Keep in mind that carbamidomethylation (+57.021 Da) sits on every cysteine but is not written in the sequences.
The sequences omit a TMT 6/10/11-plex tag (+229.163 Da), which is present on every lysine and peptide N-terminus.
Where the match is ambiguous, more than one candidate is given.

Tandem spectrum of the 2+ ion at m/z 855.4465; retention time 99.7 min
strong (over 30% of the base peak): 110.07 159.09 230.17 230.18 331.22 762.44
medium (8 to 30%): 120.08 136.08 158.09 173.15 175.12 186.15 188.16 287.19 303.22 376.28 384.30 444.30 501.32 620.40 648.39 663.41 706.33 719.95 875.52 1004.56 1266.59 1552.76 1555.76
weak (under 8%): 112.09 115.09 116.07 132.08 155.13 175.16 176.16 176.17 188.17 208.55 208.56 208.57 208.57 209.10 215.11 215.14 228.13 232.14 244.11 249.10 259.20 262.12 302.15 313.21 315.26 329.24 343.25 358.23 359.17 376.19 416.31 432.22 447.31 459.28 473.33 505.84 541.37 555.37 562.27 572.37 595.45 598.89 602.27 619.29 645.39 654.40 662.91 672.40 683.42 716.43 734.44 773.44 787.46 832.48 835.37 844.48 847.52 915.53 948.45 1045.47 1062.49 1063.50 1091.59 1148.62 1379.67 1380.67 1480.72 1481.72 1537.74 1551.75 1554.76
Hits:
1. TLGFNLESGWGSGR (prob. 99%)
Mass error: +2.8 ppm; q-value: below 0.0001; Protein match: Helicase-like transcription factor (HLTF, Q14527); Position in protein: 177-190; Species: Homo sapiens; Observed mass: 1708.878 Da; Residues the ladder does not order: G11-S12
Interpreted peaks: 112.09 is imm(R-NH3) | 120.08 is imm(F) | 158.09 is y1-NH3 | 159.09 is imm(W) | 175.12 is y1 | 215.11 is y2-NH3 | 230.17 is tag ion | 232.14 is y2 | 302.15 is y3-NH3 | 303.22 is a1 | 331.22 is b1 | 359.17 is y4-NH3 | 376.19 is y4 | 416.31 is a2 | 432.22 is LGFN internal | 444.30 is b2 | 473.33 is a3 | 501.32 is b3 | 562.27 is y5 | 602.27 is y6-NH3 | 619.29 is y6 | 620.40 is a4 | 648.39 is b4 | 706.33 is y7 | 734.44 is a5 | 762.44 is b5 | 835.37 is y8 | 847.52 is a6 | 875.52 is b6 | 948.45 is y9 | 1004.56 is b7 | 1045.47 is y10-NH3 | 1062.49 is y10 | 1091.59 is b8 | 1148.62 is b9 | 1266.59 is y12 | 1379.67 is y13 | 1380.67 is y13 isotope

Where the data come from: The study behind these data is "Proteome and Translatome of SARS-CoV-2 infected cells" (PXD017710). The sample under study is from Homo sapiens. Recorded for this sample: run type: fraction series; material: cells; fraction: 7. For digestion, trypsin was used. The fragmentation method was HCD, and the measurements were made on Q Exactive HF.